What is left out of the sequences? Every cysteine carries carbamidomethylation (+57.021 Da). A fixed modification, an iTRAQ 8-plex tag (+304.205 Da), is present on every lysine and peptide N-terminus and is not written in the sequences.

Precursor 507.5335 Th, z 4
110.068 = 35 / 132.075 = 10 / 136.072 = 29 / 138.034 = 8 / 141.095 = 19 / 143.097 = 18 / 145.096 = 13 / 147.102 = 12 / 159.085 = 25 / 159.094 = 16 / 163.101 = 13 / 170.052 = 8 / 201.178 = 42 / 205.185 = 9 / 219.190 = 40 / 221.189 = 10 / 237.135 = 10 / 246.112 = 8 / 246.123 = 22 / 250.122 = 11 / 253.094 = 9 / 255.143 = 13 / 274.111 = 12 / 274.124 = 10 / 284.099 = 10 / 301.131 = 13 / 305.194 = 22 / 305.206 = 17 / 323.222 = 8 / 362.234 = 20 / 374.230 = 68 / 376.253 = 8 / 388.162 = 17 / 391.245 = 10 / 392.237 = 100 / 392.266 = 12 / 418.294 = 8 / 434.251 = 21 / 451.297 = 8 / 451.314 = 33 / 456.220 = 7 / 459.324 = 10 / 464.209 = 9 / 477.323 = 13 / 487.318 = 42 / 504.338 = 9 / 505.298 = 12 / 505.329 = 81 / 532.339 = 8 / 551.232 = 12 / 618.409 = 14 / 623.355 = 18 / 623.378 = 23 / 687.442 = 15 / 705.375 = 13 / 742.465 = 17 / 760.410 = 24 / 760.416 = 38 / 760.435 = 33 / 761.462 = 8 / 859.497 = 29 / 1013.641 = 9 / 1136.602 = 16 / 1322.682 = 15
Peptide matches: {"SIISWNYVHDGK": "99%"}
Mods: only the fixed ones
Chemical formula: C79[13C]14H143N23[15N]2O25
Theoretical neutral mass: 2026.1097 Da
Intensity explained: 37%
Backbone bonds with an ion: 10 of 11
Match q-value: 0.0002
Source protein: MLP-like protein (Ahy_B09g095632, A0A444XFD9)
Location: 56-67
Protein's organism: Arachis hypogaea
Measured neutral mass: 2026.105 Da
Order taken from the database: N6-Y7
Explained peaks:
159.094 → imm. W
388.162 → int. SWN
392.237 → b1
451.314 → y1
487.318 → b2-H2O
505.329 → b2
618.409 → b3
623.355 → y3
687.442 → b4-H2O
760.410 → b10 2+
760.416 → y4
859.497 → y5
1136.602 → y7
1322.682 → y8

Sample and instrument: Taxonomy: Arachis hypogaea. Sample conditions: run type: fraction series; material: shell; extract: high-pH reversed-phase peptide fraction; itraq channels: mixed treatment conditions. Proteolytic enzyme: trypsin. Which instrument? TripleTOF 5600.